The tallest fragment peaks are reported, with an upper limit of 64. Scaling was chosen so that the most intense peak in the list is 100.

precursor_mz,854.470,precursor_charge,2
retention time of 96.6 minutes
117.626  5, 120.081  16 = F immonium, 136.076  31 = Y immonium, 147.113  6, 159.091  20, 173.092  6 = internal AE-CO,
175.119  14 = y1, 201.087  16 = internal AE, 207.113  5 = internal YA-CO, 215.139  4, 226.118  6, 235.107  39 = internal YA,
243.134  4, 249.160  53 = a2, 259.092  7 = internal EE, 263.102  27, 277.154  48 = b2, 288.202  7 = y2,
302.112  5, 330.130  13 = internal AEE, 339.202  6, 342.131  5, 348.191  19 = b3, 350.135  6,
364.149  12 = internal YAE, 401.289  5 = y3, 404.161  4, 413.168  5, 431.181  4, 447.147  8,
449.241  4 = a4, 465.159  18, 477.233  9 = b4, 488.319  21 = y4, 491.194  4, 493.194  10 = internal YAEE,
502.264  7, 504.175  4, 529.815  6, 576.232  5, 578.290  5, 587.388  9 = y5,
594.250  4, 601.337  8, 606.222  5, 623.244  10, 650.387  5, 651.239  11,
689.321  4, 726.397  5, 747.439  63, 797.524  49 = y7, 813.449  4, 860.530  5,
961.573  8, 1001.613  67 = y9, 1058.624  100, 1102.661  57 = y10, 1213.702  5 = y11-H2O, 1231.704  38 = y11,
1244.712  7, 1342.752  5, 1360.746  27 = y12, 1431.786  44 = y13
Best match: IYAEETFGPIVSIIR [firm]
Calculated mass: 1706.9243 Da | Matched intensity: 61% | Species: Paracoccus denitrificans | Stretches of unproven order: I1-Y2, F7-G8, P9-I10
Apparently also in the isolation window: DFSDWPTIPQLYVK, charge 2, m/z 854.93; its peaks: y1 147.113, b2 263.102, b3 350.135, b4 465.159, y5 650.387, b5 651.239, y6 747.439, y8 961.573, y9 1058.624

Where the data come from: The sample was taken from Paracoccus denitrificans SD1. The sample: material: cells. For digestion, trypsin was used. Spectra were recorded on Orbitrap Exploris 480 using HCD fragmentation.